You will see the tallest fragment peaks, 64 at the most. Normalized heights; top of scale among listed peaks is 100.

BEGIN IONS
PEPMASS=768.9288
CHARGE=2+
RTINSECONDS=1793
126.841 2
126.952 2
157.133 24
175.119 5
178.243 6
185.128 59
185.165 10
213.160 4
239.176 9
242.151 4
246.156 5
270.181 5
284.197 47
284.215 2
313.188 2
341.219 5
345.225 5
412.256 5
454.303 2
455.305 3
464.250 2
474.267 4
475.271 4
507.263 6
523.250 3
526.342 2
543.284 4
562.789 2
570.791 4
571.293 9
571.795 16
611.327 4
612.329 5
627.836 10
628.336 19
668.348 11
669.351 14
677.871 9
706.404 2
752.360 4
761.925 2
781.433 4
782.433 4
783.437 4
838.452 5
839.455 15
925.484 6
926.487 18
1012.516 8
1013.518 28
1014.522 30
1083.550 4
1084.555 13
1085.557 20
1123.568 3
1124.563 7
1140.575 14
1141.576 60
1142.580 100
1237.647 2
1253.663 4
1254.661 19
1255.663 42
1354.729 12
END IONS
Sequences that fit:
#1 AIVIGASSGIGHEVAR - 0.99
Chemical formula: C66H113N21O21
Explained intensity: 30%
Bond coverage: 14 of 15
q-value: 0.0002
Stretches of unproven order: A1-I2
Ion assignments: 175.119 = y1, 246.156 = y2, 345.225 = y3, 474.267 = y4, 611.327 = y5, 668.348 = y6, 781.433 = y7, 838.452 = y8, 925.484 = y9, 1012.516 = y10, 1083.550 = y11, 1140.575 = y12, 570.791 = y12²⁺, 1253.663 = y13, 185.128 = b2, 284.197 = b3, 454.303 = b5, 157.133 = a2, 242.151 = internal IGA, 270.181 = internal VIG, 341.219 = internal VIGA

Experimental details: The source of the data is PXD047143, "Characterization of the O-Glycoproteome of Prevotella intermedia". Sample source (organism): Prevotella intermedia ATCC 25611 = DSM 20706. Experimental condition: strain: ATCC 25611. Cleavage enzyme: trypsin. Setup: Orbitrap Fusion Lumos, HCD.